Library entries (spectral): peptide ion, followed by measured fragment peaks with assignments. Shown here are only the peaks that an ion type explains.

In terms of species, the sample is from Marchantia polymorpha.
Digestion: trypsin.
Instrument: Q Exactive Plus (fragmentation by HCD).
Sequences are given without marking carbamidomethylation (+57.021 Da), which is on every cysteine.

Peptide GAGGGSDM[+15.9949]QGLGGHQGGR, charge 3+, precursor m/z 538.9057
101.071   100 [a2],
110.071   15 [Imm-H],
115.050   12 [int. GG],
129.066   81 [b2],
172.071   17 [int. GGG],
175.119   38 [y1],
186.086   23 [b3],
243.107   11 [b4],
277.643   18 [y5++],
289.161   33 [y3],
334.662   33 [y7++],
417.220   40 [y4],
419.716   52 [y9++],
475.227   24 [y10-NH3++],
532.899   11 [precursor-H2O+++],
554.275   14 [y5],
557.265   31 [y11++],
611.295   18 [y6],
614.777   30 [y12++],
626.295   15 [y13-CH4SO++],
658.286   12 [y13++],
658.788   13 [y13++ isotope],
668.320   89 [y7],
686.792   19 [y14++],
706.805   12 [y15-NH3++],
711.827   35 [y16-CH4SO++],
743.827   47 [y16++],
838.429   45 [y9]
Probability: 0.99

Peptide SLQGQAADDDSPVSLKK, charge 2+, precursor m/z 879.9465
101.071   60 [Imm-Q],
129.102   43 [y1-H2O],
147.113   13 [y1],
173.128   77 [a2],
186.087   27 [int. QG],
201.124   41 [b2],
242.149   9 [int. LQ],
275.208   19 [y2],
314.145   26 [int. QGQ],
329.180   27 [b3],
385.180   11 [int. QGQA],
386.203   23 [b4],
475.322   35 [y4],
514.258   15 [b5],
525.337   11 [int. PVSLK],
567.284   15 [b6-H2O],
568.276   10 [b6-NH3],
585.296   19 [b6],
656.331   10 [b7],
671.443   23 [y6],
715.860   46 [y14++],
758.478   43 [y7],
770.882   33 [y15-H2O++],
771.373   79 [b8],
779.893   45 [y15++],
870.932   27 [precursor-H2O++],
871.425   32 [precursor-NH3++],
873.498   24 [y8],
988.527   29 [y9],
1103.559   59 [y10],
1174.594   100 [y11],
1245.630   97 [y12],
1430.707   67 [y14]
Probability: 0.99

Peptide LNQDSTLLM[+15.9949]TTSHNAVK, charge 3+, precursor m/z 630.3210
101.071   17 [Imm-Q],
110.071   21 [Imm-H],
129.102   100 [y1-H2O],
130.086   27 [y1-NH3],
147.113   66 [y1],
200.139   26 [a2],
211.107   38 [b2-NH3],
228.133   70 [b2],
243.107   16 [int. NQ],
244.093   18 [int. QD],
246.180   17 [y2],
317.218   34 [y3],
502.740   15 [y9++],
559.284   21 [y10++],
559.786   28 [y10++ isotope],
568.321   12 [y5],
615.826   33 [y11++],
655.352   19 [y6],
666.357   19 [y12++],
709.868   33 [y13++],
756.395   29 [y7],
767.377   40 [y14++],
822.901   25 [y15-NH3++],
831.408   34 [y15++],
857.444   47 [y8],
879.918   15 [y16-NH3++],
888.431   22 [y16++],
940.480   23 [y9-CH4SO],
1004.479   36 [y9],
1053.569   15 [y10-CH4SO],
1117.554   30 [y10]
Probability: 0.99

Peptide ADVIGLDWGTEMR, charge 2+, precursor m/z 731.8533
143.118   2 [int. IG-CO],
159.077   2 [a2],
159.092   3 [Imm-W],
171.112   4 [int. IG],
175.118   6 [y1],
185.164   8 [int. VI-CO],
187.071   7 [b2],
201.123   2 [int. LD-CO],
213.159   4 [int. VI],
215.102   2 [int. DV],
229.119   2 [int. LD],
258.144   9 [a3],
270.180   3 [int. VIG],
286.139   60 [b3],
306.158   10 [y2],
371.228   6 [a4],
385.209   2 [int. DVIG],
399.223   8 [b4],
428.248   5 [a5],
435.203   3 [y3],
456.244   8 [b5],
536.247   4 [y4],
569.329   2 [b6],
589.287   3 [y10++],
593.270   19 [y5],
779.348   43 [y6],
894.375   38 [y7],
1007.458   16 [y8],
1046.467   2 [y9-H2O],
1064.479   100 [y9],
1177.563   20 [y10],
1276.631   2 [y11]
Probability: 0.99

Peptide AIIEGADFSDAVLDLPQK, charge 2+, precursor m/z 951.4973
120.080   4 [Imm-F],
147.112   5 [y1],
157.133   38 [a2],
185.128   69 [b2],
211.143   3 [int. LP],
215.138   13 [int. IE-CO],
226.118   18 [int. PQ],
227.175   3 [int. II],
243.133   28 [int. IE],
258.108   5 [int. EGA],
258.145   3 [y2-NH3],
275.171   5 [y2],
298.212   30 [b3],
300.154   12 [int. IEG],
354.213   5 [y3-H2O],
371.192   12 [int. IEGA],
372.224   100 [y3],
373.134   9 [int. EGAD],
399.261   5 [a4],
427.255   8 [b4],
456.281   3 [a5],
484.276   5 [b5],
485.307   42 [y4],
527.318   4 [a6],
555.314   6 [b6],
600.334   21 [y5],
670.339   6 [b7],
713.418   28 [y6],
812.485   11 [y7],
859.428   3 [y16++],
883.523   13 [y8],
998.550   16 [y9],
1085.582   35 [y10],
1232.649   21 [y11],
1347.676   26 [y12],
1418.716   11 [y13],
1475.733   35 [y14],
1586.768   3 [y15-H2O],
1604.779   17 [y15],
1717.865   3 [y16]
Probability: 0.99

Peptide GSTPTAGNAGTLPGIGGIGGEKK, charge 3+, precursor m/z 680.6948
102.055   7 [Imm-E],
129.102   25 [y1-H2O],
130.086   9 [y1-NH3],
143.118   9 [int. GI-CO],
145.060   7 [b2],
147.112   19 [y1],
155.081   17 [int. PG],
171.112   13 [int. GI],
199.107   9 [int. TP],
228.098   24 [b3-H2O],
228.134   8 [int. GIG],
268.164   7 [int. LPG],
275.207   11 [y2],
497.785   8 [y11-H2O++],
506.792   100 [y11++],
518.292   10 [y5],
563.330   10 [y12++],
598.993   18 [y20+++],
688.393   10 [y7],
745.418   43 [y8],
763.418   14 [y17++],
798.935   21 [y18++],
849.462   18 [y19++],
889.471   7 [y20-NH3++],
897.987   45 [y20++],
915.515   14 [y10],
1012.577   96 [y11]
Probability: 0.99